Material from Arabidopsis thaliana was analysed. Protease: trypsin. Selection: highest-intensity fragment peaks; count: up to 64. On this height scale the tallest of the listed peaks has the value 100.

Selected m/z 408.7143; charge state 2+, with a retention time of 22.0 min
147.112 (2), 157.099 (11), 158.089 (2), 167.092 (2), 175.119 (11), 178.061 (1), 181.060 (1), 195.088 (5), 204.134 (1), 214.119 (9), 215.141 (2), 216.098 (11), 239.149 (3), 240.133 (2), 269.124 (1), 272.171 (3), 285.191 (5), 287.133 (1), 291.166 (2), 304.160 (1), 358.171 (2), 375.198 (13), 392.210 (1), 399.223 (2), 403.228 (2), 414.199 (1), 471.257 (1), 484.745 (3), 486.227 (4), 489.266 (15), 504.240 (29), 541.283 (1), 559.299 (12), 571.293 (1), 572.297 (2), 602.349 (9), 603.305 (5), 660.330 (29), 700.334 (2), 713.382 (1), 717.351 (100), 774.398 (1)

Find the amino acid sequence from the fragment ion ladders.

The precursor ion at m/z 408.7143 carries charge 2+, so its neutral mass is 815.414 Da.

y series (read from the C-terminus; start 19.018, water plus a proton):
y1 175.119: +156.101 = R
y2 304.160: +129.041 = E
y3 375.198: +71.038 = A
y4 504.240: +129.042 = E
y5 603.305: +99.065 = V
y6 660.330: +57.025 = G
y7 717.351: +57.021 = G
Gap between the last y ion and the whole peptide (MH+): 99.07 = V

The b ions, taken from the N-terminus, build up from a proton (1.007):
b 157.099: +156.092 = perhaps R, or G + V (order unknown)
b 214.119: +57.020 = G

Peptide match VGGVEAER; calc. mass 815.414 Da.

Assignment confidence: 99%
Labelled peaks: 157.099 (b2); 175.119 (y1); 214.119 (b3); 287.133 (y2-NH3); 304.160 (y2); 358.171 (y3-NH3); 375.198 (y3); 486.227 (y4-H2O); 504.240 (y4); 603.305 (y5); 660.330 (y6); 717.351 (y7)